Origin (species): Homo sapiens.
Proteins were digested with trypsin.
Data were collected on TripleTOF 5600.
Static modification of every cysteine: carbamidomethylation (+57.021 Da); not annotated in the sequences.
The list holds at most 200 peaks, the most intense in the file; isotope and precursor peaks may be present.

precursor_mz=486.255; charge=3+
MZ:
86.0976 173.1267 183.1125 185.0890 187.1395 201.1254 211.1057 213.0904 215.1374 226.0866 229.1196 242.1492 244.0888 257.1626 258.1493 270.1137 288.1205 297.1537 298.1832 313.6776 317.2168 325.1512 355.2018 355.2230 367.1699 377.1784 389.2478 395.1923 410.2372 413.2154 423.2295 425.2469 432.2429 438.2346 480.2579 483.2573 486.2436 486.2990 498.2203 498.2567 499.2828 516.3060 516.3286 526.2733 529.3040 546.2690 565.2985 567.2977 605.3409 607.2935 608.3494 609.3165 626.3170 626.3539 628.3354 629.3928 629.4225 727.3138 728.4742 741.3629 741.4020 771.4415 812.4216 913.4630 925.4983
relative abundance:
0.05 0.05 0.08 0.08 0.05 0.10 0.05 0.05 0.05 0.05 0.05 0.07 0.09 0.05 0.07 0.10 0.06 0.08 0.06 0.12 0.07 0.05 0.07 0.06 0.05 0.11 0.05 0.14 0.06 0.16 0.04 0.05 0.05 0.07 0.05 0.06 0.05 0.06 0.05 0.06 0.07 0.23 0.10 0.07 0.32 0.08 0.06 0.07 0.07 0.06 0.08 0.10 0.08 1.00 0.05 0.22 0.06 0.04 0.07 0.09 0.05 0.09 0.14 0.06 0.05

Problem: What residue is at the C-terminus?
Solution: Lysine (K)

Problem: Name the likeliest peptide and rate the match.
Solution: EVTTLTADPPDGIK - confident

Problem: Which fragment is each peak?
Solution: y3 (317.2168) | y4 (432.2429) | y5 (529.3040) | y6 (626.3539) | y6²⁺ (313.6776) | y8 (812.4216) | y9 (913.4630) | b2 (229.1196) | y6-H2O (608.3494) | y6-NH3 (609.3165) | b2-H2O (211.1057) | a2 (201.1254) | prec-H2O³⁺ (480.2579) | int(TAD) (288.1205) | imm. L/I (86.0976)

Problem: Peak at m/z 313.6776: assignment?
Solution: Peak m/z 313.6776 -> y6²⁺: the last 6 residues (PPDGIK), charge 2+.

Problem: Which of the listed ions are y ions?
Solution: y3, y4, y5, y6, y8 and y9.